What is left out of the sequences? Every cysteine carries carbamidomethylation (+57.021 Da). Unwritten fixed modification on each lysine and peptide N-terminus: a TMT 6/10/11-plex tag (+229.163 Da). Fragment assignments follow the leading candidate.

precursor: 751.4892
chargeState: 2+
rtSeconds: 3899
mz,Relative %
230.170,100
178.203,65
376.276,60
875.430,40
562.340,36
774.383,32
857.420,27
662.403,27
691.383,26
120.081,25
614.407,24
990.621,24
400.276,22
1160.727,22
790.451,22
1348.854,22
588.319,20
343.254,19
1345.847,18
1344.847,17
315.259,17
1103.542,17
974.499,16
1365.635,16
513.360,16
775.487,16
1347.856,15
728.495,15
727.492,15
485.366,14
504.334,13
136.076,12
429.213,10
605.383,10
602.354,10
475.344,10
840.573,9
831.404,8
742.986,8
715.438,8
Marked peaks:
ion	m/z
tag ion	230.170
a1	315.259
b1	343.254
y1	376.276
b2	400.276
a3	485.366
y3	504.334
b3	513.360
y4	605.383
b4	614.407
y5	662.403
b5	727.492
y6	775.487
b6	840.573
Peptide matches:
1. IGITILGTGAK: 99%
Modified residues: only the fixed ones
Chemical formula: C63[13C]8H126N14[15N]2O18
Matched intensity: 40%
Bond coverage: 9 of 10
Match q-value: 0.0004
Precursor neutral mass: 1500.964 Da
Residues the ladder does not order: G9-A10

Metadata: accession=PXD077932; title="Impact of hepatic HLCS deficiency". Taxonomy: Mus musculus. Liver lysed in 8 M urea/TEAB, digested with LysC and trypsin, TMT 10-plex labelled, basic pH reverse-phase fractionation into 24 fractions, each run 2 h on Easy nLC 1200 with Orbitrap Fusion Lumos, HCD MS2. The sample: run type: fraction series; material: liver; genotype: Hlcs floxed; time: 24 h fasted; tmt mix: eGFP-injected control and iCre-injected Hlcs liver knockout; fraction: 24. Peptides were generated by digestion with trypsin. Setup: Orbitrap Fusion Lumos, HCD.